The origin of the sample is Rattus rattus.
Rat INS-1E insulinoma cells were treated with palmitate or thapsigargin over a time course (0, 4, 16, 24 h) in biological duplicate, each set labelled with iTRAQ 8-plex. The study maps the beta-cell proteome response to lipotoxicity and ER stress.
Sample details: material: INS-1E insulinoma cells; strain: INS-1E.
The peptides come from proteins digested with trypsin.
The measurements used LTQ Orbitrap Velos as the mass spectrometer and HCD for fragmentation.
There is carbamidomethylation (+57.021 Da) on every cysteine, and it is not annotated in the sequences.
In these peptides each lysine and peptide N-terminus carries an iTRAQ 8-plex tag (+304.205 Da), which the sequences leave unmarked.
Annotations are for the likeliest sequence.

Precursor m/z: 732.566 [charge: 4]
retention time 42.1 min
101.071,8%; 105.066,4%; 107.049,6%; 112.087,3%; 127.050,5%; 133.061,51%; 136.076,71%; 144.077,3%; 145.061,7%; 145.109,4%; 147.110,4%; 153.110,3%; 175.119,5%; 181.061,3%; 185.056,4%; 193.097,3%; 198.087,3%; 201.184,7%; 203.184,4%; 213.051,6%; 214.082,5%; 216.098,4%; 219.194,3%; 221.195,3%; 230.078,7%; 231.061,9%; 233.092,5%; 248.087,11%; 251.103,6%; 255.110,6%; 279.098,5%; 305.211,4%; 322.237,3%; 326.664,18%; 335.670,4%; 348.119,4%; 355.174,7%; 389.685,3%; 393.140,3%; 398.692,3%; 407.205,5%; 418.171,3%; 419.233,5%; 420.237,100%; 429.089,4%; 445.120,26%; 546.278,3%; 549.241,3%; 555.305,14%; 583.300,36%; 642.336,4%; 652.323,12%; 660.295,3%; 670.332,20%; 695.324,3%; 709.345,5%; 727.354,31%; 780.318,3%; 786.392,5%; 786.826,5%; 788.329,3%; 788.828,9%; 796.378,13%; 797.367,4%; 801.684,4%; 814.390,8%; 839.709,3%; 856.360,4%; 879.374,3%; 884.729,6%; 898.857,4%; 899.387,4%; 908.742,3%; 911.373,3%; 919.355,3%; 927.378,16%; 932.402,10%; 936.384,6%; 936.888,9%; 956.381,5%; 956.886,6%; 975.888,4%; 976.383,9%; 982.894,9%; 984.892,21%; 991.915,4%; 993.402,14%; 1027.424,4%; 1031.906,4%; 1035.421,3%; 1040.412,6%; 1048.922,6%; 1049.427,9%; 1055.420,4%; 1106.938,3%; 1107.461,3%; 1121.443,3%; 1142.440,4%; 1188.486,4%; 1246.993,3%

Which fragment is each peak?
101.071 immonium Q, 112.087 immonium R-NH3, 127.050 internal SG-H2O, 133.061 y1, 136.076 immonium Y, 145.061 internal SG, 198.087 internal SQ-H2O, 216.098 internal SQ, 230.078 y2-H2O, 231.061 y2-NH3, 233.092 internal YS-H2O, 248.087 y2, 251.103 internal YS, 279.098 internal YD, 305.211 cleaved tag, 393.140 y3-H2O, 407.205 internal RYS, 420.237 b1, 549.241 internal NYRD, 555.305 a2, 583.300 b2, 642.336 a3, 652.323 b3-H2O, 670.332 b3, 709.345 b4-H2O, 727.354 b4, 786.392 a5, 788.329 y13-H2O²⁺, 788.828 y13-NH3²⁺, 796.378 b5-H2O, 801.684 b19³⁺, 814.390 b5, 839.709 b20³⁺, 899.387 b14²⁺, 927.378 y15-H2O²⁺, 932.402 b22³⁺, 936.384 y15²⁺, 936.888 y15²⁺ 13C, 956.381 y16-NH3²⁺, 956.886 y16-NH3²⁺ 13C, 984.892 y17-NH3²⁺, 993.402 y17²⁺, 1048.922 y18-NH3²⁺, 1049.427 y18-NH3²⁺ 13C, 1055.420 y8-H2O

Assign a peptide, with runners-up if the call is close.
DYSGSQGGYDRYSGGNYRDNYDN
How sure: 99%